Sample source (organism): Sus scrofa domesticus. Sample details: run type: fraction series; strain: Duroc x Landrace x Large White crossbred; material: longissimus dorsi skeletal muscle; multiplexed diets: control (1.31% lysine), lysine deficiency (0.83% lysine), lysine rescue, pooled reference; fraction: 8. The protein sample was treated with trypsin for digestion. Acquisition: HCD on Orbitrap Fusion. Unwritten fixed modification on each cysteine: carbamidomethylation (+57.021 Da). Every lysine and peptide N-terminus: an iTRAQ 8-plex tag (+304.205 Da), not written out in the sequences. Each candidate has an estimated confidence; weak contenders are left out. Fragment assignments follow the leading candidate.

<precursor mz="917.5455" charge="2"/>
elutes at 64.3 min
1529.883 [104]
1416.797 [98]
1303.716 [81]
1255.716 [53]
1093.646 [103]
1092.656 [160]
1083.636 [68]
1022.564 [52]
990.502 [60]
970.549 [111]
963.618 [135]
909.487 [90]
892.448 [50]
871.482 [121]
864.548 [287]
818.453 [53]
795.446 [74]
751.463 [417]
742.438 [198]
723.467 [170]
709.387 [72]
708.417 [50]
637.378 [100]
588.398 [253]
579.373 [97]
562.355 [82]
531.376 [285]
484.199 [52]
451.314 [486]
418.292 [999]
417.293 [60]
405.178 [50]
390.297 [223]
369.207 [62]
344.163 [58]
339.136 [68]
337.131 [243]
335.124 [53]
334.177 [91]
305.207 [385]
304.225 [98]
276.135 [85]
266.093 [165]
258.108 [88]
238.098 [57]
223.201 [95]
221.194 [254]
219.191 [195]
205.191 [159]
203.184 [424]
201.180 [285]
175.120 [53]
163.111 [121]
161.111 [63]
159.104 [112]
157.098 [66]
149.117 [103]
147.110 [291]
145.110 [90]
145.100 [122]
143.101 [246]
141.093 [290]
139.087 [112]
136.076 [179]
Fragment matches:
Imm-Y	136.076
internal-LGY	334.177
a(1)	390.297
b(1)	418.292
y(1)	451.314
b(2)	531.376
y(2)-17	562.355
y(2)	579.373
b(3)	588.398
a(4)	723.467
y(3)	742.438
b(4)	751.463
b(5)	864.548
y(4)	871.482
b(6)	963.618
y(5)	970.549
y(6)	1083.636
b(7)	1092.656
b(8)	1255.716
y(8)	1303.716
y(9)	1416.797
Suggested sequence: ILGYIVEYQK (almost certain, 99%)
Error: -5.3 ppm
Backbone bonds with an ion: 9 of 9